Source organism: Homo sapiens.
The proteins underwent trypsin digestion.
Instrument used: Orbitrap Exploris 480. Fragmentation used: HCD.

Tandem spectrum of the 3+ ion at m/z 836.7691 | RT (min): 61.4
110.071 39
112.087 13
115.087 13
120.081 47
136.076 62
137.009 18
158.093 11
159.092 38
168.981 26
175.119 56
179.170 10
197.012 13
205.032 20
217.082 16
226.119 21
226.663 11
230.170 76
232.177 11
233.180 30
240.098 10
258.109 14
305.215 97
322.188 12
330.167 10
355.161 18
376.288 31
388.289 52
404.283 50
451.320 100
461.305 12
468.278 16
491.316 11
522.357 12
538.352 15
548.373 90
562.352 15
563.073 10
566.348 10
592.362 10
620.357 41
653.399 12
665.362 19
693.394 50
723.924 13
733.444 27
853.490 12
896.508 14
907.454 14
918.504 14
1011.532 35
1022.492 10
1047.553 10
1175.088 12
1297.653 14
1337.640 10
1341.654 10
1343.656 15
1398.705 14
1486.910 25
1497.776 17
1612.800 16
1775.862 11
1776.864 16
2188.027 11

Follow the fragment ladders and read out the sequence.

Precursor m/z 836.7691, charge 3+, neutral mass 2507.285 Da.

y series, read from the C-terminus, starting from water plus a proton (19.018):
y1 451.320: +432.302 = K(+304.21)
y2 566.348: +115.028 = D
y4 853.490: +287.142 = possibly M + R, or T + W (order not shown)
y ion 1297.653: +444.163 = a gap (residues unknown)
y ion 1398.705: +101.052 = T
y ion 1497.776: +99.071 = V
y ion 1612.800: +115.024 = D
y ion 1775.862: +163.062 = Y
Gap between the last y ion and the whole peptide (MH+): 732.43 = a gap (residues unknown)

Start at 1.007 (a proton) and follow the b series from the N-terminus:
b1 404.283: +403.276 = V with the terminal +304.21
b2 491.316: +87.033 = S
b3 620.357: +129.041 = E
b4 733.444: +113.087 = L/I
b5 896.508: +163.064 = Y
b6 1011.532: +115.024 = D

Partial sequence: [+304.2071]-VSELYDVT[gap 444.163][gap 287.142]DK[+304.2071]. Read L as L or I.

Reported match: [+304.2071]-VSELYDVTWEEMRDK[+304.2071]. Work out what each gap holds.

444.163 Da is WEE, whose residues add up to 444.164.
287.142 Da is MR, whose residues add up to 287.142.
Its calculated mass is 2507.286 Da, and the precursor gives 2507.285.

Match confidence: 99%
Fragment ions: imm. R-NH3 112.087, imm. Y 136.076, imm. W 159.092, whole tag 305.215, SEL internal 330.167, a1 376.288, b1 404.283, y1 451.320, b2 491.316, y2 566.348, a3 592.362, b3 620.357, b4 733.444, y4 853.490, b5 896.508, b6 1011.532, y7 1297.653, y8 1398.705, y9 1497.776, y10 1612.800, y11 1775.862, y11 isotope 1776.864